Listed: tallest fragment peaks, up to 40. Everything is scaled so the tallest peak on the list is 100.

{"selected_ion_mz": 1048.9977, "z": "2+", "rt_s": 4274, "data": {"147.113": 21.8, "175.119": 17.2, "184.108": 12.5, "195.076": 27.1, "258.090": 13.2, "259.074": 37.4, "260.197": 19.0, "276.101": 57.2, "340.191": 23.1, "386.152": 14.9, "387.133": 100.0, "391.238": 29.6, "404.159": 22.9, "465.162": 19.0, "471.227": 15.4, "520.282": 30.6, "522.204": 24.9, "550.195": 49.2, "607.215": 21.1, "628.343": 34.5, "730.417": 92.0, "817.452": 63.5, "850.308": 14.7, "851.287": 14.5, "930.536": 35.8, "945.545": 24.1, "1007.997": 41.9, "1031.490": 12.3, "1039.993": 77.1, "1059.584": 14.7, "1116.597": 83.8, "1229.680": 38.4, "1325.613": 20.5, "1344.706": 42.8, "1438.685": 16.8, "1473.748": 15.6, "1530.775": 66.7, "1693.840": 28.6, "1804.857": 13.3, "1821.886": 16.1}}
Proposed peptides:
1) QM(ox)QYGEDLGELSPIEMLK (prob. 0.99)
Modified residues: oxidation on M2
Monoisotopic mass: 2095.9806 Da
Bond coverage: 15 of 17
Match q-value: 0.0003
Organism: Psylliodes chrysocephalus
Neutral mass: 2095.981 Da
Order not fixed by the main ion series: Q1-M2, P13-I14
Peak annotations:
147.113  y_1
258.090  b_2-H2O
259.074  b_2-NH3
260.197  y_2
276.101  b_2
386.152  b_3-H2O
387.133  b_3-NH3
391.238  y_3
404.159  b_3
465.162  YGED internal
471.227  PIEM internal
520.282  y_4
550.195  b_4-NH3
607.215  b_5-NH3
730.417  y_6
817.452  y_7
850.308  b_7-H2O
851.287  b_7-NH3
930.536  y_8
1039.993  prec-H2O 2+
1059.584  y_9
1116.597  y_10
1229.680  y_11
1344.706  y_12
1473.748  y_13
1530.775  y_14
1693.840  y_15
1804.857  y_16-NH3
1821.886  y_16

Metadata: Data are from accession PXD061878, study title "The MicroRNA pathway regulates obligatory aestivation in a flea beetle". Origin (species): Psylliodes chrysocephalus. Experimental condition: material: whole body, adult females (pool of 4). Digestion of the proteins employed trypsin. For these measurements the instrument was Q Exactive and fragmentation was done by HCD.